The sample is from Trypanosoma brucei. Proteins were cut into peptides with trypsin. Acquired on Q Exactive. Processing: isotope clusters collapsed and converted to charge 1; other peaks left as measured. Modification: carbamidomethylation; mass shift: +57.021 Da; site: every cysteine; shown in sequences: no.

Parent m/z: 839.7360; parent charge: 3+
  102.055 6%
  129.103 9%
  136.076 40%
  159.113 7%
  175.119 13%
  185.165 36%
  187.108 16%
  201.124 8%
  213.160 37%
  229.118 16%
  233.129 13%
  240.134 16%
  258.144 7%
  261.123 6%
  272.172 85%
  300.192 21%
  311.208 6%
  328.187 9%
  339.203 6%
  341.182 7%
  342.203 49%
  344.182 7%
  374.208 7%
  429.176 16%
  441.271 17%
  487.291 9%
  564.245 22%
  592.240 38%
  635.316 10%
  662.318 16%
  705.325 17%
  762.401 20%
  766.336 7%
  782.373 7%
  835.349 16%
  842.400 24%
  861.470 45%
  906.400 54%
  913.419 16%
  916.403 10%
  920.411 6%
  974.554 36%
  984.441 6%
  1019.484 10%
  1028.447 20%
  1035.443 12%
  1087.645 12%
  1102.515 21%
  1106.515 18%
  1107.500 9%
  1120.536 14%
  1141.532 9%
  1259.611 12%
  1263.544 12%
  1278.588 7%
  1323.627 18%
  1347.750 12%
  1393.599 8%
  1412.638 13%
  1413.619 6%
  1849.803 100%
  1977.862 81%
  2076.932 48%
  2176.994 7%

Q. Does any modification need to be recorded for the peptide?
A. No modifications to list.

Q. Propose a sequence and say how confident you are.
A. IVEVVGAPTEEDHLDMFSSSQAR (confidence 99%)

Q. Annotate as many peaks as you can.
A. y1 (175.12); y6 (635.32); y7 (782.37); y8 (913.42); y9 (1028.45); y10 (1141.53); y11 (1278.59); y16 (1849.80); y18 (1977.86); y19 (2076.93); b2 (213.16); b3 (342.20); b4 (441.27); y16-H2O++ (916.40); a2 (185.17); internal VEV (328.19); immonium E (102.06)

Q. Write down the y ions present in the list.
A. y1, y6, y7, y8, y9, y10, y11, y16, y18 and y19.